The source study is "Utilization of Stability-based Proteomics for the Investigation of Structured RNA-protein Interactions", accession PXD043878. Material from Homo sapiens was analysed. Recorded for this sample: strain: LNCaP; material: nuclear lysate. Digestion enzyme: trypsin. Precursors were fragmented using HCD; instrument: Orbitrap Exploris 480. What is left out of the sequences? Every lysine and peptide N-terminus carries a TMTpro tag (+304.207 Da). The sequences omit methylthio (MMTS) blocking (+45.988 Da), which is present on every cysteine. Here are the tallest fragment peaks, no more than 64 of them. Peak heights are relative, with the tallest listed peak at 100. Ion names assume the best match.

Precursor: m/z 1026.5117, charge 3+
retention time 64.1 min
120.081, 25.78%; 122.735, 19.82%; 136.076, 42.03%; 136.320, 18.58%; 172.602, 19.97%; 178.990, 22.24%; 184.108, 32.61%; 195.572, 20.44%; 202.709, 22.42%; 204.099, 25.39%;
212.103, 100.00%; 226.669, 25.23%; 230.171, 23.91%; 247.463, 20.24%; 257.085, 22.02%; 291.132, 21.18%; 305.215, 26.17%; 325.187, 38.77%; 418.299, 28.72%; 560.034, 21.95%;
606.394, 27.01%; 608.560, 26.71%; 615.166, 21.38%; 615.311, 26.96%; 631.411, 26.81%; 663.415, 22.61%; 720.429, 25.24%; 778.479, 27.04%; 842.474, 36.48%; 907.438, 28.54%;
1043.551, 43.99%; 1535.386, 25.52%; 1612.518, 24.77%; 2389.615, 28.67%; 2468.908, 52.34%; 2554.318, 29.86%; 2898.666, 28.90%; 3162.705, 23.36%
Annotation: y2+ at 204.099 | y3+ at 291.132 | y6+ at 615.311 | b1+ at 418.299 | b3+ at 631.411 | b4+ at 778.479 | b7++ at 720.429 | internal-PNL at 325.187 | imm F at 120.081 | imm Y at 136.076 | tag ion at 305.215
Match: LNVFKNDQDTWDYTNPNLSGQ
Match confidence: fairly confident, 90%
PTMs: only the fixed ones; Calculated monoisotopic mass: 3076.5387 Da; Error: -8.3 ppm; Bond coverage: 7 of 20; Observed mass: 3076.513 Da; Termini: one end was not made by the enzyme